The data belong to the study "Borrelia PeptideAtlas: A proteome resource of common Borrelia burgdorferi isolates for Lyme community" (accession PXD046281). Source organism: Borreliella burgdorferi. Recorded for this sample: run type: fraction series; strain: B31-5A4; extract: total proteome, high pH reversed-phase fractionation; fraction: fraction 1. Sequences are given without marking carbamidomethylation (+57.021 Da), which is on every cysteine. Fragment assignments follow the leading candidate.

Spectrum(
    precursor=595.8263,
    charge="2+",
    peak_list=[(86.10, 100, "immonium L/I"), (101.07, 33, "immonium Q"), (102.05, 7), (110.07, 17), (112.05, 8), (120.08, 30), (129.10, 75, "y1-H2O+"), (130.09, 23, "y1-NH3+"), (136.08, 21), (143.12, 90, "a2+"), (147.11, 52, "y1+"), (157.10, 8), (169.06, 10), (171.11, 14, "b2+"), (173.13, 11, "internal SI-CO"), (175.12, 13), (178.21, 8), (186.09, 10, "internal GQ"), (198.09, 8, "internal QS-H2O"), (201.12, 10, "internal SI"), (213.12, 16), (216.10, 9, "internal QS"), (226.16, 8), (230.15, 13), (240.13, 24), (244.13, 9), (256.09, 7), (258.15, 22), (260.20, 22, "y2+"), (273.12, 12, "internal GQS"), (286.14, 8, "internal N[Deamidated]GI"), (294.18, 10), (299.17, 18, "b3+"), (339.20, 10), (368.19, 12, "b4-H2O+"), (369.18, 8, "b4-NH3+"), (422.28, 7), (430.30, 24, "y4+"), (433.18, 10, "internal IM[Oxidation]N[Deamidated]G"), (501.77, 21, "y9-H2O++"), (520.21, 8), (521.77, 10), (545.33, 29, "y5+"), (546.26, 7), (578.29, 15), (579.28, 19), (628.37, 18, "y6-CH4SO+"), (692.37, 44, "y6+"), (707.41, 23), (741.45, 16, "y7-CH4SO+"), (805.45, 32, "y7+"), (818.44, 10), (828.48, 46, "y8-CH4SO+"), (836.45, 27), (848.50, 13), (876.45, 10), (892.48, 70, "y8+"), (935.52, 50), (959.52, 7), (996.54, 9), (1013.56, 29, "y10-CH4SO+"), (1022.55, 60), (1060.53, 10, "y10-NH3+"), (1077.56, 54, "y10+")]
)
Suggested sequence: IGQSIM[Oxidation]N[Deamidated]GIIK
Chance of being right: 0.99
Mods: oxidation on M6 and deamidation on N7 | Formula: C51H91N13O17S | Precursor error: +0.3 ppm | Precursor neutral mass: 1189.638 Da